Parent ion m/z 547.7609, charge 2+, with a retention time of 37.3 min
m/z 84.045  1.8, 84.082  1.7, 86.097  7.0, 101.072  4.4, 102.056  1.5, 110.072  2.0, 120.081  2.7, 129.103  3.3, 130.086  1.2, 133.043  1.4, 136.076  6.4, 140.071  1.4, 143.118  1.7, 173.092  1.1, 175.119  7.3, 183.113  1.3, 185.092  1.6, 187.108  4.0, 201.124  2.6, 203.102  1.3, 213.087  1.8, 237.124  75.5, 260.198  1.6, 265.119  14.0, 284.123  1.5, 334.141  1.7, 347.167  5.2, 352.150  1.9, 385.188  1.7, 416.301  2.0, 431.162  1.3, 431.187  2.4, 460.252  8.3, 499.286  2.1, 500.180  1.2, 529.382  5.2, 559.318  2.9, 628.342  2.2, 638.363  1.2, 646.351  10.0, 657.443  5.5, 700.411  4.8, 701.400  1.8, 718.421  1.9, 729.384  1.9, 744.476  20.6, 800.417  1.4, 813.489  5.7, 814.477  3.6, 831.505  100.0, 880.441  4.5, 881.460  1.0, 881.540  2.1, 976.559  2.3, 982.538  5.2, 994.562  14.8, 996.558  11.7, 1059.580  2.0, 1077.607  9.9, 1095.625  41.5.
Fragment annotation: 175.119: y1 +R, 347.167: y3 +GD, 460.252: y4 +I, 559.318: y5 +V, 646.351: y6 +S, 628.342: y6-H2O, 729.384: y7-CH4SO, 213.087: b2-H2O, 284.123: b3-H2O, 431.162: b4-H2O, 102.056: a1, 203.102: a2, 84.045: imm E-H2O, 86.097: imm L/I
Rank 1: ETAM(+15.99)SVIGDR
Conf.: strong, 90%
Could also be: n/a
Mods: oxidation on M4 | Molecular formula: C43H75N13O18S | Calculated monoisotopic mass: 1093.5074 Da | Precursor error: -0.1 ppm | Backbone bonds with an ion: 5 of 9 | Protein: Huntingtin-interacting protein K (HYPK, Q9NX55) | Residues: 53-62 | Organism: Homo sapiens | Precursor neutral mass: 1093.507 Da | Order taken from the database: E1-M4, G8-D9

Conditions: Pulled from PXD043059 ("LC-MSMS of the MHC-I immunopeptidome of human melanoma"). Sample source (organism): Homo sapiens. The sample: extract: MHC class I immunoprecipitated peptides. Undigested sample; no protease applied. Data were collected on orbitrap.